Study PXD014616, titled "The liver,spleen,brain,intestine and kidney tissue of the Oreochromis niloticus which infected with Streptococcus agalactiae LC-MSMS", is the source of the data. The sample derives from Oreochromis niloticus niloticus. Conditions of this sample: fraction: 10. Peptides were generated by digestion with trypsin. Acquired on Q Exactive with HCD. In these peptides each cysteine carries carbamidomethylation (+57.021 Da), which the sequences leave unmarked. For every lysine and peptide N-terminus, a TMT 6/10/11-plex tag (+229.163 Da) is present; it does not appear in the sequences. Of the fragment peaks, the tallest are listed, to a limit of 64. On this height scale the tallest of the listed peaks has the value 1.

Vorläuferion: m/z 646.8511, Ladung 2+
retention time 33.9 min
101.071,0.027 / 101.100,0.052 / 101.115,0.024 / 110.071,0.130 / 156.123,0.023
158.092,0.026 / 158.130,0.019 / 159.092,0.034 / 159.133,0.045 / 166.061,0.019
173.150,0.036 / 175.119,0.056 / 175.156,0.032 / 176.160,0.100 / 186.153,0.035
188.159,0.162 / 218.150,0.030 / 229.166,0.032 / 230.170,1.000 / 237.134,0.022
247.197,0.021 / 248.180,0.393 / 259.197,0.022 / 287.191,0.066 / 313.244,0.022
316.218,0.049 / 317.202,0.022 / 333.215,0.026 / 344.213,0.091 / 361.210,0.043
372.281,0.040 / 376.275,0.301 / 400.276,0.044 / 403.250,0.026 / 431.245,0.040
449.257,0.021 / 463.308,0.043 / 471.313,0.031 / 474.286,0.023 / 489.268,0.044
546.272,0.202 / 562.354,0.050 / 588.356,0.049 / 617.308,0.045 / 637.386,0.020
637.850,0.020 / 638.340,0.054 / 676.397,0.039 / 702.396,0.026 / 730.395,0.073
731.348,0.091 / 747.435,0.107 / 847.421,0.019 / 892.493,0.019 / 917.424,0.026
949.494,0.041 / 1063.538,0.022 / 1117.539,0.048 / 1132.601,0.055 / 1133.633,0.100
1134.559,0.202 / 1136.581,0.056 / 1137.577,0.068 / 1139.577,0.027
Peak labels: 376.275 -> y1 +K | 562.354 -> y2 +W | 676.397 -> y3 +N | 747.435 -> y4 +A | 949.494 -> y6 +SD | 344.213 -> b1 +N | 431.245 -> b2 +S | 546.272 -> b3 +D | 617.308 -> b4 +A | 731.348 -> b5 +N | 917.424 -> b6 +W | 316.218 -> a1 | 403.250 -> a2 | 637.850 -> p-H2O++ | 638.340 -> p-NH3++ | 159.092 -> immonium W | 230.170 -> intact tag
Sequence: NSDANWK (confidence 0.99)
Mods: only the fixed ones
Elemental formula: C51[13C]8H91N13[15N]2O17
Calculated mass: 1291.6926 Da
Precursor mass error: -3.9 ppm
Matched intensity: 47%
Bond coverage: 6 of 6
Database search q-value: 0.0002
Protein: Epoxide hydrolase 2, cytoplasmic (ephx2, A0A669D9J7)
Residues: 471-477